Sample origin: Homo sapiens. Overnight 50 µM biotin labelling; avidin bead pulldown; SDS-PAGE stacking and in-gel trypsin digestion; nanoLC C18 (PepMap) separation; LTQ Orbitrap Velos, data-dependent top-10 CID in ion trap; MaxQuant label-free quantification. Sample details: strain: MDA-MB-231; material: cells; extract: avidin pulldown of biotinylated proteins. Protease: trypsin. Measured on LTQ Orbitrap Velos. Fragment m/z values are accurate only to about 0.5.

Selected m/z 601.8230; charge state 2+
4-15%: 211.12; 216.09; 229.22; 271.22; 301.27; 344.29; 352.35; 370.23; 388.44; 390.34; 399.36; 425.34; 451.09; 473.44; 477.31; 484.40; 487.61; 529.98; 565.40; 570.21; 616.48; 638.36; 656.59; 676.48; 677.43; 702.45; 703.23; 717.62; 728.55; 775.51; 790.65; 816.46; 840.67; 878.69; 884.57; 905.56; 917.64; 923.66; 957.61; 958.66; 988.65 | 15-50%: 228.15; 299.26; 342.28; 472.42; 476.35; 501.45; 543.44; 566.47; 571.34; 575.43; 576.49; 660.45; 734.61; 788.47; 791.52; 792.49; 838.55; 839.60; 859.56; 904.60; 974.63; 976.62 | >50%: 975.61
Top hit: VQALNTVN[+0.9840]QSK
Posterior probability: 0.50
Could also be: VQALN[+0.9840]TVNQSK, probability 0.35; VQALNTVNQ[+0.9840]SK, probability 0.10
The fragments leave the site open.
Taxon: Homo sapiens; Observed mass: 1201.631 Da
Peak assignments, taking the likeliest candidate: 211.12: b2-NH3; 228.15: b2; 271.22: a3; 299.26: b3; 344.29: y3-H2O; 477.31: y4; 660.45: y6-NH3; 677.43: y6; 791.52: y7; 792.49: y7 iso1; 904.60: y8; 905.56: y8 iso1; 957.61: y9-H2O; 958.66: y9-NH3; 975.61: y9; 976.62: y9 iso1